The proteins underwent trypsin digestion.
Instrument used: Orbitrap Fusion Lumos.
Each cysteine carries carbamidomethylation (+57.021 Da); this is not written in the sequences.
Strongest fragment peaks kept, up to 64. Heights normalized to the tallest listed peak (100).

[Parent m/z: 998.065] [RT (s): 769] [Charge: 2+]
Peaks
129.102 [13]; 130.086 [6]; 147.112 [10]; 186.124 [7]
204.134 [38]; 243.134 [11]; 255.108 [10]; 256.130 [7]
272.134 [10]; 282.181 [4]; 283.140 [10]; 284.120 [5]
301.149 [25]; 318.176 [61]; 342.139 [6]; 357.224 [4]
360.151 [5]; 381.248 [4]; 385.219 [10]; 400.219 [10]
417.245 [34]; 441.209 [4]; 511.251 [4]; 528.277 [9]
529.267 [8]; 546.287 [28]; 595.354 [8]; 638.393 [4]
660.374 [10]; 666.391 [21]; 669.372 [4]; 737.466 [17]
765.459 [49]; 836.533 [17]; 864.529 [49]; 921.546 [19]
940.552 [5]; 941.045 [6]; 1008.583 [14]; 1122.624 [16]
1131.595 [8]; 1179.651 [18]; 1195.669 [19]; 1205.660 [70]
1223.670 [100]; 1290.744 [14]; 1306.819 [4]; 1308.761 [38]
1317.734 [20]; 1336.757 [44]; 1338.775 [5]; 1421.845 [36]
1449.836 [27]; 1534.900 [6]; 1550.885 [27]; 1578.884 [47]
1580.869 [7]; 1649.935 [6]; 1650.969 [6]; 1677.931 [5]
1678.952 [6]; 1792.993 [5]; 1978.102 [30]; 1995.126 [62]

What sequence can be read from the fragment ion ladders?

For precursor m/z 998.065 and charge 2+: neutral mass 1994.115 Da.

Starting from water plus a proton (19.018), the y series reads from the C-terminus:
y1 147.112: +128.094 = K
y2 204.134: +57.022 = G
y3 318.176: +114.042 = N
y4 417.245: +99.069 = V
y5 546.287: +129.042 = E
y? 1131.595: +585.308 = a gap, not read here
Going from the last y ion to the whole peptide (MH+): 863.53 = a gap, not read here

The b series is read from the N-terminus and starts from a proton (1.007):
b2 272.134: +271.127 = possibly D + R (order not shown)
b3 385.219: +113.085 = L/I
b5 595.354: +210.135 = possibly L/I + P (order not shown)
b6 666.391: +71.037 = A
b7 765.459: +99.068 = V
b8 864.529: +99.070 = V
b9 921.546: +57.017 = G
b10 1008.583: +87.037 = S
b11 1122.624: +114.041 = N
b12 1223.670: +101.046 = T
b13 1336.757: +113.087 = L/I
b14 1449.836: +113.079 = L/I
b15 1578.884: +129.048 = E

Result: (271.127 Da)L(210.135 Da)AVVGSNTLLEVNGK, incomplete where a mass is shown. Leu and Ile weigh the same, so both are written L.

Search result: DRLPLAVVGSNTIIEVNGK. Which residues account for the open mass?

Gap 271.127 -> DR (271.128)
Gap 210.135 -> PL (210.137)
The peptide's calculated mass is 1994.116 Da.

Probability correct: 99%
Annotated peaks: 129.102 y1-H2O; 130.086 y1-NH3; 147.112 y1; 186.124 y2-H2O; 204.134 y2; 243.134 IE internal; 255.108 b2-NH3; 272.134 b2; 282.181 PLA internal; 301.149 y3-NH3; 318.176 y3; 357.224 a3; 360.151 GSNT internal; 381.248 PLAV internal; 385.219 b3; 400.219 y4-NH3; 417.245 y4; 528.277 y5-H2O; 546.287 y5; 595.354 b5; 638.393 a6; 660.374 b13-NH3^2; 666.391 b6; 737.466 a7; 765.459 b7; 836.533 a8; 864.529 b8; 921.546 b9; 940.552 y18^2; 1008.583 b10; 1122.624 b11; 1131.595 y11; 1195.669 a12; 1205.660 b12-H2O; 1223.670 b12; 1308.761 a13; 1336.757 b13; 1421.845 a14; 1449.836 b14; 1550.885 a15; 1578.884 b15; 1995.126 p